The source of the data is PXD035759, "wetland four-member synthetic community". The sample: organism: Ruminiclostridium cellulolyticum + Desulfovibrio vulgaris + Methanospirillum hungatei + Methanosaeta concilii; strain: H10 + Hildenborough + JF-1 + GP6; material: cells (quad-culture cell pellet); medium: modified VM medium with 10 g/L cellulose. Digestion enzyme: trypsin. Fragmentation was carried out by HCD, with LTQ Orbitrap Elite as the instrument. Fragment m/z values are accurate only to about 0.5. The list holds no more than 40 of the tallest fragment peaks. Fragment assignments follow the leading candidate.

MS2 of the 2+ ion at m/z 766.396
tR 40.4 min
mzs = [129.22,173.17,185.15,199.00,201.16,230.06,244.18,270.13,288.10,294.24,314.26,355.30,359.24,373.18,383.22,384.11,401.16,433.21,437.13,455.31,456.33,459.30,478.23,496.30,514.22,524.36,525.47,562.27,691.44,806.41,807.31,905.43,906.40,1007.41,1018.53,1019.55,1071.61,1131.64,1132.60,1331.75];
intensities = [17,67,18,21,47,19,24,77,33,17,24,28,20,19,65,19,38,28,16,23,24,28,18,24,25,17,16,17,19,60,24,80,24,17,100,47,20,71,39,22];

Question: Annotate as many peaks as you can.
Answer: 433.21 y4+; 562.27 y5+; 691.44 y6+; 806.41 y7+; 905.43 y8+; 1018.53 y9+; 1131.64 y10+; 1331.75 y12+; 201.16 b2+; 288.10 b3+; 401.16 b4+; 514.22 b5+; 129.22 y1-H2O+; 244.18 y2-H2O+; 359.24 y3-NH3+; 270.13 b3-H2O+; 383.22 b4-H2O+; 496.30 b5-H2O+; 173.17 a2+; 1071.61 a10+; 384.11 b4-H2O+ isotope; 807.31 y7+ isotope; 906.40 y8+ isotope; 1019.55 y9+ isotope; 1132.60 y10+ isotope

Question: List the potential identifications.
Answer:
  SLSIILVDEEGNDK: 0.99

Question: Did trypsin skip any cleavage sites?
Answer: None.

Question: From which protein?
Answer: Phage tail region protein (Ccel_1502, B8I228, Ruminiclostridium cellulolyticum), residues 93 to 106.